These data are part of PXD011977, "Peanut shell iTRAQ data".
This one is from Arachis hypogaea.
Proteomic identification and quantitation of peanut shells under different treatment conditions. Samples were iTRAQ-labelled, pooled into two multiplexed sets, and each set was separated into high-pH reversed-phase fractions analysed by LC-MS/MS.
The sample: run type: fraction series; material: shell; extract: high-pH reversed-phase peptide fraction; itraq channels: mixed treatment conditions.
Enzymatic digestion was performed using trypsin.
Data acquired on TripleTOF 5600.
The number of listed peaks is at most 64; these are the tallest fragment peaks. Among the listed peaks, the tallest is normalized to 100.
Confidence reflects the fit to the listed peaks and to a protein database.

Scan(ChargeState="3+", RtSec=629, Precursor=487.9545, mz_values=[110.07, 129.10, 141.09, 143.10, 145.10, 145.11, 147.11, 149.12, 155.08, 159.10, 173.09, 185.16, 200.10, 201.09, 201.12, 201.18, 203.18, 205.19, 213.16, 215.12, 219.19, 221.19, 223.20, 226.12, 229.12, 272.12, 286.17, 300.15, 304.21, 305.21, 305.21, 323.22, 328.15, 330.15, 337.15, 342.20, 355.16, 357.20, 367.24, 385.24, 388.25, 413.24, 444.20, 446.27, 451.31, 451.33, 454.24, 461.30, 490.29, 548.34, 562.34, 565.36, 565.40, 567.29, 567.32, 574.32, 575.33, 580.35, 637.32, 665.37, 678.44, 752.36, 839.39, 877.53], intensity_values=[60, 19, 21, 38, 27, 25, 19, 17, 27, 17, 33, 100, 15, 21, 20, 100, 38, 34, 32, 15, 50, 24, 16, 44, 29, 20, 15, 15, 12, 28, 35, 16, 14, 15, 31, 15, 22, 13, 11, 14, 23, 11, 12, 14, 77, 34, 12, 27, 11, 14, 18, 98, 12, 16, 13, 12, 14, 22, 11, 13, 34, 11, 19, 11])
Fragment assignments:
a2: 185.16
b2: 213.16
int EAA: 272.12
int VEA: 300.15
b3: 342.20
b4: 413.24
y1: 451.31
y2-NH3: 548.34
y2: 565.36
b6-H2O: 567.32
y3: 678.44
y5: 877.53
Peptide candidates:
1. LVEAATAQLNK[iTRAQ8plex] | 99%
Modifications: an iTRAQ 8-plex tag on K11 | Chemical formula: C57[13C]7H112N17[15N]O20 | Theoretical neutral mass: 1460.8505 Da | Intensity explained: 27% | Residues the ladder does not order: L1-V2, A5-T6, A7-Q8